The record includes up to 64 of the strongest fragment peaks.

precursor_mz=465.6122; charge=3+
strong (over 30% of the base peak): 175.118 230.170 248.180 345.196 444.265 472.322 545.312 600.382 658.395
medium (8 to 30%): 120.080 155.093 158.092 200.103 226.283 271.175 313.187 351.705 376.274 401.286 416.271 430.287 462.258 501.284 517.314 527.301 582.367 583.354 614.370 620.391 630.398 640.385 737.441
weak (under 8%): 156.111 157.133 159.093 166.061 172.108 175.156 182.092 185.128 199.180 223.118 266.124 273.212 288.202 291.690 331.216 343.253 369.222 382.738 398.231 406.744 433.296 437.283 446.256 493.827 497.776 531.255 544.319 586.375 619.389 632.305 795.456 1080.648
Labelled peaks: {"175.118": "y1", "288.202": "y2", "401.286": "y3", "472.322": "y4", "600.382": "y5", "737.441": "y6", "369.222": "y6++", "345.196": "b1", "444.265": "b2", "545.312": "b3", "658.395": "b4", "795.456": "b5", "398.231": "b5++", "462.258": "b6++", "497.776": "b7++", "158.092": "y1-NH3", "271.175": "y2-NH3", "583.354": "y5-NH3", "527.301": "b3-H2O", "640.385": "b4-H2O", "416.271": "a2", "517.314": "a3", "630.398": "a4", "157.133": "int AL-CO", "172.108": "int QA-CO", "185.128": "int AL", "200.103": "int QA", "266.124": "int HQ", "313.187": "int QAL", "230.170": "cleaved tag"}
Suggested sequence: [TMT6plex]-DVTLHQALLR (90%)
Chemical formula: C59[13C]4H108N17[15N]O17
Calculated monoisotopic mass: 1393.8244 Da
Precursor mass error: -6.9 ppm
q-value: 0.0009
From protein: Ran guanine nucleotide release factor (RANGRF, Q9HD47)
Organism: Homo sapiens
Neutral mass: 1393.815 Da

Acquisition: The origin of the sample is Homo sapiens. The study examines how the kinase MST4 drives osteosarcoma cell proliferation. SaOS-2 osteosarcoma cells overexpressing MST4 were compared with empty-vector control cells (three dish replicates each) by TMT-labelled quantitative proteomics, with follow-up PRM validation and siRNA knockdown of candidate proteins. Protease for the digest: trypsin. The fragmentation method was HCD, and the measurements were made on Orbitrap Fusion.